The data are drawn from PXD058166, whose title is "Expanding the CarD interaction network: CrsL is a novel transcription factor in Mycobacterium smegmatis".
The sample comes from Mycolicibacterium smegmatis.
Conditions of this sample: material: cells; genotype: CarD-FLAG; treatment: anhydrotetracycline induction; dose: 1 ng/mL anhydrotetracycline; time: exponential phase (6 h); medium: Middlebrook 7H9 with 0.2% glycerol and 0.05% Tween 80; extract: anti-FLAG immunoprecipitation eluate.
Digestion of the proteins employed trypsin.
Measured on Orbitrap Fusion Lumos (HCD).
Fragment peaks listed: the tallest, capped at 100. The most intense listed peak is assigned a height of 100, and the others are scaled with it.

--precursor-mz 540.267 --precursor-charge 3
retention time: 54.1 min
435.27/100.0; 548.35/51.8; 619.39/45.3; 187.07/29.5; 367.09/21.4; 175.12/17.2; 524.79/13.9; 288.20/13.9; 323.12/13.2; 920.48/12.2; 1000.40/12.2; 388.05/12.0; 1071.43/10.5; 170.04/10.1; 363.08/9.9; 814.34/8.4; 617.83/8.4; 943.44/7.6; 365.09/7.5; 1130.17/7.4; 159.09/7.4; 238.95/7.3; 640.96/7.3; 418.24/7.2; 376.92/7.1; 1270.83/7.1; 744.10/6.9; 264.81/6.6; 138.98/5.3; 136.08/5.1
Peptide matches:
#1 (pyro)-QSGEWKDGEALFLR (confident)
Modifications: cyclisation to pyroglutamate on the N-terminus
Formula: C73H107N19O23
Share of listed intensity explained: 70%
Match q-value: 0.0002
From protein: Single-stranded DNA-binding protein (ssb, Q9AFI5)
Location: 43-56
Measured neutral mass: 1617.779 Da
Order not shown by the fragments: Q1-E4, G8-E9
Ions assigned: [(175.12, "y1"), (288.20, "y2"), (435.27, "y3"), (548.35, "y4"), (619.39, "y5"), (920.48, "y8"), (524.79, "y9^2"), (617.83, "y10^2"), (814.34, "b7"), (1000.40, "b9"), (1071.43, "b10"), (418.24, "y3-NH3"), (187.07, "internal-GE"), (159.09, "W immonium")]